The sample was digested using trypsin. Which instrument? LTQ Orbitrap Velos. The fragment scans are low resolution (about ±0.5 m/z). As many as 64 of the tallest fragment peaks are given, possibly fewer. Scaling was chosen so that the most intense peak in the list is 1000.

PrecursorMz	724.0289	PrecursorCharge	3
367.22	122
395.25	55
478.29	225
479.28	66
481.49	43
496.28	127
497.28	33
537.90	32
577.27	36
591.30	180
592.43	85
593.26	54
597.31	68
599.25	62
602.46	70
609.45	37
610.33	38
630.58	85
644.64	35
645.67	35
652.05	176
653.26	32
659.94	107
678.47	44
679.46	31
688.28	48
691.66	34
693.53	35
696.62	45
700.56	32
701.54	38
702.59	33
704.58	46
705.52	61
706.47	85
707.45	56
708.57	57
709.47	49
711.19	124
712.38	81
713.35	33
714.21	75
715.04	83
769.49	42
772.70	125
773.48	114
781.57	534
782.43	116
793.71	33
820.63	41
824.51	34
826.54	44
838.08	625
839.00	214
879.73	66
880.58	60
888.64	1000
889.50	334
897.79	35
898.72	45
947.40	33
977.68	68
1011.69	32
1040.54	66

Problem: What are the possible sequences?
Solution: [Gln->pyro-Glu]-QGLITLQDDELHINPTHSR
Estimated confidence: 0.99
Alternatives: none

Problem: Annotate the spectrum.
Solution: y5 597.31; y6 711.19; y9 2+ 537.90; y10 2+ 602.46; y11 2+ 659.94; y13 2+ 781.57; y14 2+ 838.08; y15 2+ 888.64; y16 3+ 630.58; b4 395.25; b5 496.28; b6 609.45; b5-H2O 478.29; b6-H2O 591.30; a4 367.22; b5 M+1 497.28; b6-H2O M+1 592.43